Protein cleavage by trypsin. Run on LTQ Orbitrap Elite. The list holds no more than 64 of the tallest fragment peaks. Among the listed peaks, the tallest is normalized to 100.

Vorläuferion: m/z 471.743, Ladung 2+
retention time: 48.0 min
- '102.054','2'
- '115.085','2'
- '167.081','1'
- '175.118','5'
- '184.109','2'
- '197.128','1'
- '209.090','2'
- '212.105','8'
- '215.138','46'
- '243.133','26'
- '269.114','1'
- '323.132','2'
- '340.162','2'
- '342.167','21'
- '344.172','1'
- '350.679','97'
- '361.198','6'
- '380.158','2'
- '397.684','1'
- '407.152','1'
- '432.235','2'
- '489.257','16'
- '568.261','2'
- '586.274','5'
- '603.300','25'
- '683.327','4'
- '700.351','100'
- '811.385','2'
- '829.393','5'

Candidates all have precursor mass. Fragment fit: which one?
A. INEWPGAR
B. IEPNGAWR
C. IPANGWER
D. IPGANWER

B

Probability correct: 0.99
Peak identities: 102.054 = imm E; 175.118 = y1; 184.109 = internal PN-CO; 212.105 = internal PN; 215.138 = a2; 243.133 = b2; 340.162 = internal PNGA; 342.167 = y6-NH3^2+; 344.172 = y2-NH3; 350.679 = y6^2+; 361.198 = y2; 432.235 = y3; 489.257 = y4; 586.274 = y5-NH3; 603.300 = y5; 683.327 = y6-NH3; 700.351 = y6; 811.385 = y7-H2O; 829.393 = y7